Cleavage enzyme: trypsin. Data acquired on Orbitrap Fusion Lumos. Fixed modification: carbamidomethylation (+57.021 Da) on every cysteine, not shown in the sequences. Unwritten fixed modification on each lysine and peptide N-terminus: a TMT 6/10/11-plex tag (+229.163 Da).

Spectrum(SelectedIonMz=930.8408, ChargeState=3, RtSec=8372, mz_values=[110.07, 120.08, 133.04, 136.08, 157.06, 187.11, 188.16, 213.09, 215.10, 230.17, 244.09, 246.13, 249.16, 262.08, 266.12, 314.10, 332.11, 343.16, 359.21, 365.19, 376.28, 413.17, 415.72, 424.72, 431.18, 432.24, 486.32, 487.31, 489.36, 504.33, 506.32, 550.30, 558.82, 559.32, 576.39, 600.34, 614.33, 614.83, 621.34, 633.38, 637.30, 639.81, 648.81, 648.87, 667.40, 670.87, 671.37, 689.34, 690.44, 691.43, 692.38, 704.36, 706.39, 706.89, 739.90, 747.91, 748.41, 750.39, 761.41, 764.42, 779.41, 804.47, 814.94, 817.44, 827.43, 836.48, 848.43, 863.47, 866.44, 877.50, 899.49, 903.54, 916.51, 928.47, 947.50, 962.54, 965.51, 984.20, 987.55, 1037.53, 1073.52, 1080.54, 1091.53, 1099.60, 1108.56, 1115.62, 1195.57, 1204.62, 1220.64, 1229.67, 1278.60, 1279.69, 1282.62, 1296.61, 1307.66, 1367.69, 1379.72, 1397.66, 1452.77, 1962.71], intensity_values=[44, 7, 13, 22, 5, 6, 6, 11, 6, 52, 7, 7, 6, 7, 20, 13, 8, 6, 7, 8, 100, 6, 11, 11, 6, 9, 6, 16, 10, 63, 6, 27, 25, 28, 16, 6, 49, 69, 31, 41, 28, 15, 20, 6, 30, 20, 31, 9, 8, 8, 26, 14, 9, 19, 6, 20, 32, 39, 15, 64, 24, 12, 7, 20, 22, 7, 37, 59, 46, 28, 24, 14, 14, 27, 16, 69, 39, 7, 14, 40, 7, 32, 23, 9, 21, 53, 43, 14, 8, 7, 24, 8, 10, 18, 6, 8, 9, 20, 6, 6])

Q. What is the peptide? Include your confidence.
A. {"EYDLIVHQLATYPDVNNSIK": "99%"}

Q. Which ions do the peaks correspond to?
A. 376.28 -> y1, 614.83 -> b8^2 isotope, 962.54 -> b6, 863.47 -> b5, 1115.62 -> y8, 230.17 -> intact tag, 614.33 -> b8^2, 110.07 -> imm(H), 750.39 -> b4, 748.41 -> b11-H2O^2 isotope, 671.37 -> b9^2 isotope, 637.30 -> b3, 550.30 -> b7^2, 136.08 -> imm(Y), 670.87 -> b9^2, 747.91 -> b11-H2O^2, 576.39 -> y3, 903.54 -> y6, 804.47 -> y5, 489.36 -> y2, 706.39 -> b10^2, 1099.60 -> b7, 365.19 -> internal-VHQ, 690.44 -> y4, 359.21 -> b1
Further peaks fit a co-eluting peptide: YLDASSVDDTVDSSACIMEQK, charge 3, m/z 931.45; its peaks: 504.33 -> y2, 506.32 -> b2, 621.34 -> b3, 633.38 -> y3, 692.38 -> b4, 764.42 -> y4, 779.41 -> b5, 866.44 -> b6, 877.50 -> y5, 965.51 -> b7, 1037.53 -> y6, 1080.54 -> b8, 1108.56 -> y7, 1195.57 -> b9, 1296.61 -> b10, 1397.66 -> y10